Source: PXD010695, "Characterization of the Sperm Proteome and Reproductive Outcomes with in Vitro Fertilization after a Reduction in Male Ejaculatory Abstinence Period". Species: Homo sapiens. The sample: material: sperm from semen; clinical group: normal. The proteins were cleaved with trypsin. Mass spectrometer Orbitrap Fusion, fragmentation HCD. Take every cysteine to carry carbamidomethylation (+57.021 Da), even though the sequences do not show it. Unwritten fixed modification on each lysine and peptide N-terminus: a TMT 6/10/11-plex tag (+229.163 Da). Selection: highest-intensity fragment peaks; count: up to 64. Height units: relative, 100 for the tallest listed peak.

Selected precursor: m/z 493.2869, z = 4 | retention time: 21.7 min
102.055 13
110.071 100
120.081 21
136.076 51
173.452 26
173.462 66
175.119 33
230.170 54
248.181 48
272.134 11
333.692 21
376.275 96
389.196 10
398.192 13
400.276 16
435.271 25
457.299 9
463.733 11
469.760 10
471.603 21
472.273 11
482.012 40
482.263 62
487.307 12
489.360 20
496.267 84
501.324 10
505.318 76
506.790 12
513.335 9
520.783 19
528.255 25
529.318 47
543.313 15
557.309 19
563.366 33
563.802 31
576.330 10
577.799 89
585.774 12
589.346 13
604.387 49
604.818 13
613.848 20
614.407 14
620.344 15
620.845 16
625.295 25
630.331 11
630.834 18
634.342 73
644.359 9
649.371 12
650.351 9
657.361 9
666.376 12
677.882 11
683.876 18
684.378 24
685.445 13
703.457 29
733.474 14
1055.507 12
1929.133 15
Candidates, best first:
* EDCKYIVVEK 0.99
PTMs: only the fixed ones; Molecular formula: C80[13C]12H151N16[15N]3O25S; Bond coverage: 6 of 9; Protein's organism: Homo sapiens
Assignments:
* 102.055 = Imm-E
* 136.076 = Imm-Y
* 230.170 = whole tag
* 376.275 = y1
* 487.307 = y2-H2O
* 496.267 = b4++
* 505.318 = y2
* 577.799 = b5++
* 604.387 = y3
* 634.342 = b6++
* 683.876 = b7++
* 684.378 = b7++ isotope
* 685.445 = y4-H2O
* 703.457 = y4